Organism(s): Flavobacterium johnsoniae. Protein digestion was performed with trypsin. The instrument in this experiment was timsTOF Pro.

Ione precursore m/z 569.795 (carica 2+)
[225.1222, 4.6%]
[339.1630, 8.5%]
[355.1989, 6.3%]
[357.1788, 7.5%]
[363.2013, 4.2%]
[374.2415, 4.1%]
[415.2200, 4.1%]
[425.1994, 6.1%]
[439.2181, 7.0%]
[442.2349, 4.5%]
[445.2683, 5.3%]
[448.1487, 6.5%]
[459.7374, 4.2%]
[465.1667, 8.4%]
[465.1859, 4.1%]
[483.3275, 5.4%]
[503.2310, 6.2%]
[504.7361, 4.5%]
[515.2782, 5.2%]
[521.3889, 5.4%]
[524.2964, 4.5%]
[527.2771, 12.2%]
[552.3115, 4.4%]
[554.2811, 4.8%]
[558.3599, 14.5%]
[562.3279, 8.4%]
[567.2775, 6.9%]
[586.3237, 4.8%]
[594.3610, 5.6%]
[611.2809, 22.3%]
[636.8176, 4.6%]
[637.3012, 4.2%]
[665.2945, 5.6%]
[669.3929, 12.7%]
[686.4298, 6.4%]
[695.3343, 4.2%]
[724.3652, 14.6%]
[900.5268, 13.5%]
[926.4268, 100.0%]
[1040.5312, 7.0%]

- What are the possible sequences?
  VISDLWYDK
Est. probability: 99%

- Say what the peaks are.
  415.22 [b4+] | 425.20 [y3+] | 611.28 [y4+] | 724.37 [y5+] | 926.43 [y7+]

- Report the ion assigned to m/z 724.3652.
  m/z 724.3652: y5+, the last 5 residues (LWYDK), charge 1+.

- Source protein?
  Glyceraldehyde-3-phosphate dehydrogenase (SAMN05444388_102659, A0A1M5JR67), residues 27 to 35.

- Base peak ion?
  You are looking at y7+ at m/z 926.4268, which corresponds to the last 7 residues (SDLWYDK), charge 1+.